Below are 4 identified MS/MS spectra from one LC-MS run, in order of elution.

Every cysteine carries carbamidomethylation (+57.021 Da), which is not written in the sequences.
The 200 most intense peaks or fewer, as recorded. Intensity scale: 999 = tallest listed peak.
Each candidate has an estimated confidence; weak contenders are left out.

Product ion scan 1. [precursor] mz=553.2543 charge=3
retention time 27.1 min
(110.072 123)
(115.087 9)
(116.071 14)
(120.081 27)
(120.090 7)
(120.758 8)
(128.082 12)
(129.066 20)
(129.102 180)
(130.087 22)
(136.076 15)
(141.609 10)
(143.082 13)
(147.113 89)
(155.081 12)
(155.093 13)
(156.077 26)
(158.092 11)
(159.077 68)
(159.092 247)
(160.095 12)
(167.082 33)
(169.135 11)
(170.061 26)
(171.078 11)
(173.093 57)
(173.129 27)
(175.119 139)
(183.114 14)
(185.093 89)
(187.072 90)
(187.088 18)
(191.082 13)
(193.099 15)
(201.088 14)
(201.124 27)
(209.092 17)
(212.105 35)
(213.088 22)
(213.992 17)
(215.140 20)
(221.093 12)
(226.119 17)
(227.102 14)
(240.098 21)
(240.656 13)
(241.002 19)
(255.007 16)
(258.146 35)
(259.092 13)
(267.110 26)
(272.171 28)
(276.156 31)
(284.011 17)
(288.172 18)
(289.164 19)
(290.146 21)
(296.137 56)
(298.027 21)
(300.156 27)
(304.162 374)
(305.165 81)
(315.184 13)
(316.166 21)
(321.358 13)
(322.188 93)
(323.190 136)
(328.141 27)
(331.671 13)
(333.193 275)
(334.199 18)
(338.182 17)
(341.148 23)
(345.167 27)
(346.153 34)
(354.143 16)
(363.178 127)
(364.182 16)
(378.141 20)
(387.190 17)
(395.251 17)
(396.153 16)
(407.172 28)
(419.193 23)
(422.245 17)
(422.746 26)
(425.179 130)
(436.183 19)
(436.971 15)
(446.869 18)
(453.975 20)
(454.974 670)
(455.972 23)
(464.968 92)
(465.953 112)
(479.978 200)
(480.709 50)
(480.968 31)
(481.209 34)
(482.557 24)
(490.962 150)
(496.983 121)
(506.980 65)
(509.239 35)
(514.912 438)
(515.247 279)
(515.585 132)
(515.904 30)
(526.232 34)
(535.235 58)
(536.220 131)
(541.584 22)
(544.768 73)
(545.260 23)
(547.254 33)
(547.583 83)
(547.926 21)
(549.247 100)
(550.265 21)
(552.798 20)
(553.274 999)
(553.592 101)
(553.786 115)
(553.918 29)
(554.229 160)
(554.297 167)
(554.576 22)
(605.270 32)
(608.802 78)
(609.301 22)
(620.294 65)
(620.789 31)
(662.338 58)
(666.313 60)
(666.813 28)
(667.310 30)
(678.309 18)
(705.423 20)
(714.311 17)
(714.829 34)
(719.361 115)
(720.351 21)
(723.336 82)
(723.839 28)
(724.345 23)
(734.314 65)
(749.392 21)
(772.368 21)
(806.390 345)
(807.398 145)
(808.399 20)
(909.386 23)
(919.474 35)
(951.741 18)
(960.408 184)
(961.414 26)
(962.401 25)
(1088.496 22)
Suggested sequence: DPNDKKPEEWDER
Confidence in the match: 99%
Calculated monoisotopic mass: 1656.7380 Da; Species: Homo sapiens
Assignments: 175.119: y(1) | 304.162: y(2) | 419.193: y(3) | 605.270: y(4) | 734.314: y(5) | 960.408: y(7) | 480.709: y(7)^2 | 1088.496: y(8) | 608.802: y(9)^2 | 666.313: y(10)^2 | 723.336: y(11)^2 | 514.912: y(12)^3 | 213.088: b(2) | 620.294: b(10)^2 | 158.092: y(1)-NH3 | 714.829: y(11)-NH3^2 | 185.093: a(2) | 547.254: parent-H2O^3 | 547.583: parent-NH3^3 | 159.092: Imm-W | 160.095: Imm-W+i | 305.165: y(2)+i | 481.209: y(7)^2+i | 515.247: y(12)^3+i | 515.585: y(12)^3+2i | 609.301: y(9)^2+i | 666.813: y(10)^2+i | 667.310: y(10)^2+2i | 723.839: y(11)^2+i | 724.345: y(11)^2+2i | 961.414: y(7)+i

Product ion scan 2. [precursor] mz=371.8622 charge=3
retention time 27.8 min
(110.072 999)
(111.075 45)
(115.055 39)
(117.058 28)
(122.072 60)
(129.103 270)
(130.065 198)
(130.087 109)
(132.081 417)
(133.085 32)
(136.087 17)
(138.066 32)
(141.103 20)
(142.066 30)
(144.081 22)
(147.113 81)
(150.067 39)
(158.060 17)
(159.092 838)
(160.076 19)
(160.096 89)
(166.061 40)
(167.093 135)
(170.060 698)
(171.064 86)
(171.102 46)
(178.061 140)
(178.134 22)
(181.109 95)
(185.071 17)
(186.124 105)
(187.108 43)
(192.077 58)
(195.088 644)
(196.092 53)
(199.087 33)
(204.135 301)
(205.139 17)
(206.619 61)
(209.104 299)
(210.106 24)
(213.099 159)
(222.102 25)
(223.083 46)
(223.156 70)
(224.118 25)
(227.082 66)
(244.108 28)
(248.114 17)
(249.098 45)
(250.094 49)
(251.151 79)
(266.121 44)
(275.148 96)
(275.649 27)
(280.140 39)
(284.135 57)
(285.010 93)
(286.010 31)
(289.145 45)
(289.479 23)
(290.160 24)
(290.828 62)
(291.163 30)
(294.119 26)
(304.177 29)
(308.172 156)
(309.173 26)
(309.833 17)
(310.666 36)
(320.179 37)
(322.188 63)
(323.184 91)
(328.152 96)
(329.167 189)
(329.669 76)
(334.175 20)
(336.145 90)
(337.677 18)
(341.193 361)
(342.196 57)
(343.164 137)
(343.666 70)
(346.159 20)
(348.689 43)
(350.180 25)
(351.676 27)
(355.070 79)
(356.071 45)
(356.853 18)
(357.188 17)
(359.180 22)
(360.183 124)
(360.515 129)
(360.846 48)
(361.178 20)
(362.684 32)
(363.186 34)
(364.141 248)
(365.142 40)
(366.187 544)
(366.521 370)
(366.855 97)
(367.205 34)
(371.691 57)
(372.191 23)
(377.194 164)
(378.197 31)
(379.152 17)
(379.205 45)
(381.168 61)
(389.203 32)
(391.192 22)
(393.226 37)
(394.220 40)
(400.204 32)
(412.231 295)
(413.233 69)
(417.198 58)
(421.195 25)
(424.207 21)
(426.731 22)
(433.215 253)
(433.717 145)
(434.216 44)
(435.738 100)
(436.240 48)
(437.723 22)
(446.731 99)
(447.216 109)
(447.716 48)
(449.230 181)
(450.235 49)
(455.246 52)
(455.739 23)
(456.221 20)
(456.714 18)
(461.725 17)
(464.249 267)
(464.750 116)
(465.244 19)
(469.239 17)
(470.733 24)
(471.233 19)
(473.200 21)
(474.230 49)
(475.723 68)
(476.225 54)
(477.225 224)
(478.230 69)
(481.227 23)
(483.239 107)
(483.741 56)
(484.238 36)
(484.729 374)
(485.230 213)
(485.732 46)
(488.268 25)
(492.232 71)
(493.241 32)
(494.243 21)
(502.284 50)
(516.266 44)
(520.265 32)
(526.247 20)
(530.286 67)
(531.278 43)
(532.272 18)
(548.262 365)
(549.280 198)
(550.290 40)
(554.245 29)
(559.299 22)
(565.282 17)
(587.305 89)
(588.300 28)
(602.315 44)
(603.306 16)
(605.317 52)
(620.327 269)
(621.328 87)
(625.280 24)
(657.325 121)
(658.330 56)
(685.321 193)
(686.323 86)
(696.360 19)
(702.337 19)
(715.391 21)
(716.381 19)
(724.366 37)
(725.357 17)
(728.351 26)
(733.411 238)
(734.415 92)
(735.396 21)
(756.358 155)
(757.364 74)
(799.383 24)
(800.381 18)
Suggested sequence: WGHLAHAHGK
Confidence in the match: 99%
Calculated monoisotopic mass: 1112.5628 Da; Species: Homo sapiens
Assignments: 147.113: y(1) | 204.135: y(2) | 341.193: y(3) | 171.102: y(3)^2 | 412.231: y(4) | 206.619: y(4)^2 | 275.148: y(5)^2 | 620.327: y(6) | 310.666: y(6)^2 | 733.411: y(7) | 367.205: y(7)^2 | 435.738: y(8)^2 | 290.828: y(8)^3 | 464.249: y(9)^2 | 309.833: y(9)^3 | 244.108: b(2) | 381.168: b(3) | 351.676: b(6)^2 | 129.103: y(1)-H2O | 130.087: y(1)-NH3 | 186.124: y(2)-H2O | 187.108: y(2)-NH3 | 323.184: y(3)-H2O | 394.220: y(4)-H2O | 603.306: y(6)-NH3 | 716.381: y(7)-NH3 | 455.739: y(9)-NH3^2 | 366.187: parent-NH3^3 | 280.140: AHA internal | 308.172: GHL internal | 322.188: HLA internal | 393.226: LAHA internal | 417.198: AHAH internal | 110.072: Imm-H | 159.092: Imm-W | 111.075: Imm-H+i | 160.096: Imm-W+i | 205.139: y(2)+i | 275.649: y(5)^2+i | 291.163: y(8)^3+i | 309.173: GHL internal+i | 342.196: y(3)+i | 366.521: parent-NH3^3+i | 366.855: parent-NH3^3+2i | 413.233: y(4)+i | 436.240: y(8)^2+i | 464.750: y(9)^2+i | 621.328: y(6)+i | 734.415: y(7)+i

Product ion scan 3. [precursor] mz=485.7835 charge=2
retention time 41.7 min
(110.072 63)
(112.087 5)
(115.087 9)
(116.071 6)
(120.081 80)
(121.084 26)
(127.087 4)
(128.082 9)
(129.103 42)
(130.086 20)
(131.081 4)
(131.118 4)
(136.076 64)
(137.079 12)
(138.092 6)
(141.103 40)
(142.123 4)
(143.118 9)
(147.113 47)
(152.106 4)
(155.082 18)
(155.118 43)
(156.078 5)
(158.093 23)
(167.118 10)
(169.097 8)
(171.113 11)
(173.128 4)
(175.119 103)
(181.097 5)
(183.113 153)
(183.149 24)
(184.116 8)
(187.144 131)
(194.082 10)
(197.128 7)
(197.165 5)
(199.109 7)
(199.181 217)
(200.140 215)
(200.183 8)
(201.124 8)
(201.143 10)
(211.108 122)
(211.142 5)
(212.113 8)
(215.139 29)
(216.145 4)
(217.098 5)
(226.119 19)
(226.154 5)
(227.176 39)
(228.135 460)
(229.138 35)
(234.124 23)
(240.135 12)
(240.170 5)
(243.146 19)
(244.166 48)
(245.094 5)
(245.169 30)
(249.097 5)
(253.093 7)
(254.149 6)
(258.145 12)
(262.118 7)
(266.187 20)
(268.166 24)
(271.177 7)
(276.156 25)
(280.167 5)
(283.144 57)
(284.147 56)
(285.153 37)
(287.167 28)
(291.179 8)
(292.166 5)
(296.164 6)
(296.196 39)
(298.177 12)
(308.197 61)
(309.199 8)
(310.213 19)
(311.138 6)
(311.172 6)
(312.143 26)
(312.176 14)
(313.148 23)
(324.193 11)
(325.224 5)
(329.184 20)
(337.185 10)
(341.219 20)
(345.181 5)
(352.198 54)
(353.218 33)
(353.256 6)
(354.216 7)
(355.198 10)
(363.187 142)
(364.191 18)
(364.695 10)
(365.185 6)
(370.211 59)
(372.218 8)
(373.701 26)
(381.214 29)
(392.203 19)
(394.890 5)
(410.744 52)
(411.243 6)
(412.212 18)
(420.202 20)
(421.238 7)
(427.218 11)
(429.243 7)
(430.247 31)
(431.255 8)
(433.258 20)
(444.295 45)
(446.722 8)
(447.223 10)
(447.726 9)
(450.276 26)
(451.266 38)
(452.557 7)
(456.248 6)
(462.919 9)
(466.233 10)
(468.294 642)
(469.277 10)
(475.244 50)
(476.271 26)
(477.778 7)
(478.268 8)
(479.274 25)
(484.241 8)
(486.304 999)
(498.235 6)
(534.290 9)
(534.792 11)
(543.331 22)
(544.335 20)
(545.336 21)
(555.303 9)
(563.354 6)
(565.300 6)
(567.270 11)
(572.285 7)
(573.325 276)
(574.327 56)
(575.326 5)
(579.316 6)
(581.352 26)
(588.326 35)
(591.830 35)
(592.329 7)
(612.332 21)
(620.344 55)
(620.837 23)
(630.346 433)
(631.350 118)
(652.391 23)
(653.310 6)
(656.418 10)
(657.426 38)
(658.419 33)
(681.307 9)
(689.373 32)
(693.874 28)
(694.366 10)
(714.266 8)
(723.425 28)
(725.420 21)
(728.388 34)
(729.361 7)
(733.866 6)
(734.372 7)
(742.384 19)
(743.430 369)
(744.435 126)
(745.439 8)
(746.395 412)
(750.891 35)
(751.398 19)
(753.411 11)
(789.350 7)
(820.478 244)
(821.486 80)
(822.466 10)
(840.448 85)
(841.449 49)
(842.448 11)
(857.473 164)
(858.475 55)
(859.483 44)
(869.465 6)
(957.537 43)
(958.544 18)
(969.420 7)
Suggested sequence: LNLGPLSEK
Confidence in the match: 99%
Calculated monoisotopic mass: 969.5495 Da; Species: Homo sapiens
Assignments: 147.113: y(1) | 276.156: y(2) | 363.187: y(3) | 476.271: y(4) | 573.325: y(5) | 287.167: y(5)^2 | 630.346: y(6) | 743.430: y(7) | 372.218: y(7)^2 | 857.473: y(8) | 429.243: y(8)^2 | 228.135: b(2) | 341.219: b(3) | 129.103: y(1)-H2O | 130.086: y(1)-NH3 | 258.145: y(2)-H2O | 345.181: y(3)-H2O | 612.332: y(6)-H2O | 725.420: y(7)-H2O | 840.448: y(8)-NH3 | 211.108: b(2)-NH3 | 324.193: b(3)-NH3 | 381.214: b(4)-NH3 | 478.268: b(5)-NH3 | 200.140: a(2) | 268.166: LGP internal | 280.167: PLS-H2O internal | 298.177: PLS internal | 355.198: GPLS internal | 427.218: PLSE internal | 201.143: a(2)+i | 212.113: b(2)-NH3+i | 229.138: b(2)+i | 364.191: y(3)+i | 574.327: y(5)+i | 575.326: y(5)+2i | 631.350: y(6)+i | 744.435: y(7)+i | 745.439: y(7)+2i | 841.449: y(8)-NH3+i | 842.448: y(8)-NH3+2i | 858.475: y(8)+i | 859.483: y(8)+2i

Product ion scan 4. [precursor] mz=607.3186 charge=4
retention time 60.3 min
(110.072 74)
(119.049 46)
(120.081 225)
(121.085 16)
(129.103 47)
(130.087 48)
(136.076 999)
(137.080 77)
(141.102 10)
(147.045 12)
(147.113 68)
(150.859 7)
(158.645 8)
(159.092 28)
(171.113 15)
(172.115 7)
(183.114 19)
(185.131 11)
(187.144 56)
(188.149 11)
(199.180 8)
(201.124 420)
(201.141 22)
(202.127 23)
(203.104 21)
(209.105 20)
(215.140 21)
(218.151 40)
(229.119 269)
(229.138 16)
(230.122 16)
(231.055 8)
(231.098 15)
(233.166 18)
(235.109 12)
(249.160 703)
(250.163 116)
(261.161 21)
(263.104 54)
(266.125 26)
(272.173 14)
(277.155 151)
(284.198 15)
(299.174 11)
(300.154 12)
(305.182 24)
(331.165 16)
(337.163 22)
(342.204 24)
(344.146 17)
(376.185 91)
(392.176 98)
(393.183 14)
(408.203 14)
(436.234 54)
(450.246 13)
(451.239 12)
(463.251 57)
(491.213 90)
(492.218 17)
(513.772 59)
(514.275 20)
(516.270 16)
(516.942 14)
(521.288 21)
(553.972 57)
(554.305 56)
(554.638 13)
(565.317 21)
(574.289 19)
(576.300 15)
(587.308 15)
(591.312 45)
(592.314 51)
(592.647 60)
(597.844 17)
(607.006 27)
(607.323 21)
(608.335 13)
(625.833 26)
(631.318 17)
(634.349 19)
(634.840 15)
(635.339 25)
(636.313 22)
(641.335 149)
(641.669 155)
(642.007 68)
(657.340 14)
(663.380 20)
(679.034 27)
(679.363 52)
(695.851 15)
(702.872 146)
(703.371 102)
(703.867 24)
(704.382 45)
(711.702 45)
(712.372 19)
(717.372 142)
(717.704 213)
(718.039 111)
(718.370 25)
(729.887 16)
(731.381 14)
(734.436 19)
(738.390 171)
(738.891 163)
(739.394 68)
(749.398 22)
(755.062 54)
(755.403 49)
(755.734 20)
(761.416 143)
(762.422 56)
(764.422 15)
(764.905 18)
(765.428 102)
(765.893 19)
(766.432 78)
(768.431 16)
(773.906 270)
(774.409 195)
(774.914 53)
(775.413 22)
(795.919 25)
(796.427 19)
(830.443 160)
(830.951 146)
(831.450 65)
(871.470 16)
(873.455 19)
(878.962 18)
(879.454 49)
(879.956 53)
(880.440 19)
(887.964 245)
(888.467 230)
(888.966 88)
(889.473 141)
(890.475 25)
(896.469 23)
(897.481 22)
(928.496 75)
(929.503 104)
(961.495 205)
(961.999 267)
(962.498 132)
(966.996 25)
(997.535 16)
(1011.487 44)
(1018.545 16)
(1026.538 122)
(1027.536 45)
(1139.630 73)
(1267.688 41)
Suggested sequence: YLDLFDLAAHQIHQGLQASSAK
Confidence in the match: 99%
Calculated monoisotopic mass: 2425.2390 Da; Species: Homo sapiens
Assignments: 147.113: y(1) | 218.151: y(2) | 305.182: y(3) | 463.251: y(5) | 591.312: y(6) | 761.416: y(8) | 1026.538: y(10) | 513.772: y(10)^2 | 1139.630: y(11) | 1267.688: y(12) | 634.349: y(12)^2 | 702.872: y(13)^2 | 738.390: y(14)^2 | 773.906: y(15)^2 | 516.270: y(15)^3 | 830.443: y(16)^2 | 553.972: y(16)^3 | 887.964: y(17)^2 | 592.314: y(17)^3 | 961.495: y(18)^2 | 641.335: y(18)^3 | 679.034: y(19)^3 | 717.372: y(20)^3 | 755.062: y(21)^3 | 277.155: b(2) | 392.176: b(3) | 880.440: b(7) | 129.103: y(1)-H2O | 130.087: y(1)-NH3 | 201.124: y(2)-NH3 | 574.289: y(6)-NH3 | 871.470: y(9)-H2O | 436.234: y(9)-H2O^2 | 625.833: y(12)-NH3^2 | 729.887: y(14)-NH3^2 | 764.905: y(15)-H2O^2 | 878.962: y(17)-H2O^2 | 879.454: y(17)-NH3^2 | 249.160: a(2) | 171.113: GL internal | 185.131: LA internal | 209.105: AH internal | 229.119: LD internal | 233.166: LF-CO internal | 235.109: FD-CO internal | 261.161: LF internal | 263.104: FD internal | 266.125: HQ internal | 299.174: QGL internal | 300.154: DLA internal | 337.163: AHQ internal | 342.204: LDL internal | 376.185: DLF internal | 450.246: AHQI internal | 491.213: DLFD internal | 110.072: Imm-H | 120.081: Imm-F | 136.076: Imm-Y | 121.085: Imm-F+i | 137.080: Imm-Y+i | 202.127: y(2)-NH3+i | 230.122: LD internal+i | 250.163: a(2)+i | 393.183: b(3)+i | 492.218: DLFD internal+i | 514.275: y(10)^2+i | 554.305: y(16)^3+i | 554.638: y(16)^3+2i | 592.647: y(17)^3+i | 641.669: y(18)^3+i | 642.007: y(18)^3+2i | 679.363: y(19)^3+i | 703.371: y(13)^2+i | 703.867: y(13)^2+2i | 717.704: y(20)^3+i | 718.039: y(20)^3+2i | 718.370: y(20)^3+3i | 738.891: y(14)^2+i | 739.394: y(14)^2+2i | 755.403: y(21)^3+i | 755.734: y(21)^3+2i | 762.422: y(8)+i | 774.409: y(15)^2+i | 774.914: y(15)^2+2i | 775.413: y(15)^2+3i | 830.951: y(16)^2+i | 831.450: y(16)^2+2i | 879.956: y(17)-NH3^2+i | 888.467: y(17)^2+i | 888.966: y(17)^2+2i | 889.473: y(17)^2+3i | 961.999: y(18)^2+i | 962.498: y(18)^2+2i | 1027.536: y(10)+i

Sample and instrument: Derived from Homo sapiens. The experiment used HCD for fragmentation.